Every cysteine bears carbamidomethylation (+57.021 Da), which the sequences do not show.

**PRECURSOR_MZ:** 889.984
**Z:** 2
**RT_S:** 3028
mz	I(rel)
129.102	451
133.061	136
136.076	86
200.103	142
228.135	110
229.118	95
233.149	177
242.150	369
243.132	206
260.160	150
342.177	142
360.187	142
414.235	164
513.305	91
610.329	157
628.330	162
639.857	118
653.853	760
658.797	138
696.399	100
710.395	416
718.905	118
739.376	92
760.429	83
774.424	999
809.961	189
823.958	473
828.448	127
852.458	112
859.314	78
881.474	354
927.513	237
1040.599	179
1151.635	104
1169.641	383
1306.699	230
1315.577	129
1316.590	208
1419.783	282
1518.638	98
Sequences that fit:
#1 KGLDVDSLVIEHIQVN (99%)
Calculated mass: 1777.9574 Da
Share of listed intensity explained: 74%
Bonds covered: 11 of 15
Residues the ladder does not order: K1-D4, S7-L8
Interpreted peaks: b14(2+) (774.424), b12(2+) (653.853), b15(2+) (823.958), b13(2+) (710.395), b11 (1169.641), internal IQ (242.150), parent-17(2+) (881.474), b13 (1419.783), b9 (927.513), b12 (1306.699), internal IE (243.132), b10 (1040.599), b4 (414.235), b6 (628.330), y5 (610.329), y3-18 (342.177), y3 (360.187), y1 (133.061), b8 (828.448), y7 (852.458), internal QV (228.135), y10 (1151.635), internal LD (229.118), y6 (739.376), b5 (513.305)

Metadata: Species sampled: Homo sapiens. Digestion of the proteins employed chymotrypsin. MS/MS on Q Exactive, fragmentation by HCD.